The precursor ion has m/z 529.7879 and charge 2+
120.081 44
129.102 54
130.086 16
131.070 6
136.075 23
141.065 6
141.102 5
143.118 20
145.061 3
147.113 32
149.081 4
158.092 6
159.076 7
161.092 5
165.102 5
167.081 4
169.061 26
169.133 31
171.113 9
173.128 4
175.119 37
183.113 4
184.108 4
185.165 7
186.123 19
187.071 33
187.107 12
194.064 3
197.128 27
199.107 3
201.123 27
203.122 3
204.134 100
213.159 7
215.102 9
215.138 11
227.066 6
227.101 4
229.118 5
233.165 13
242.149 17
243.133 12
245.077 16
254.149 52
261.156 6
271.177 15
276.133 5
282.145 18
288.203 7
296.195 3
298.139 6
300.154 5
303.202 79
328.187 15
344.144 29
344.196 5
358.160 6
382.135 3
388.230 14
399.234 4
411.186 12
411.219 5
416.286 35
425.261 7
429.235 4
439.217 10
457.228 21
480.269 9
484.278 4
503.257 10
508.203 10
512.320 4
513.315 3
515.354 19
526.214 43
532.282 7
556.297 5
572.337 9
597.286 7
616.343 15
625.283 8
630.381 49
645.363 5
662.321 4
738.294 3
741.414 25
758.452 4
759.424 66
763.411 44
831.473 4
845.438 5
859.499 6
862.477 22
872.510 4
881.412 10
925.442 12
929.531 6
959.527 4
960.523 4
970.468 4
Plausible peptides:
1) EGIEDVIVGK [0.99]
Modified residues: none | Formula: C46H79N11O17 | Error: -4.1 ppm | Matched intensity: 50% | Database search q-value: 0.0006 | Organism: Marchantia polymorpha | Precursor neutral mass: 1057.561 Da | Order not fixed by the main ion series: none
Fragment matches: 129.102 y1-18 | 130.086 y1-17 | 147.113 y1 | 159.076 a2 | 169.061 b2-18 | 186.123 y2-18 | 187.071 b2 | 187.107 y2-17 | 204.134 y2 | 282.145 b3-18 | 300.154 b3 | 303.202 y3 | 328.187 int. DVI | 344.144 int. EDV | 358.160 int. IED | 411.186 b4-18 | 416.286 y4 | 457.228 int. IEDV | 515.354 y5 | 526.214 b5-18 | 625.283 b6-18 | 630.381 y6 | 741.414 y7-18 | 759.424 y7 | 872.510 y8 | 929.531 y9

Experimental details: The biological source of the sample is Marchantia polymorpha. enzyme=trypsin. Data were collected with HCD fragmentation on Orbitrap Exploris 480.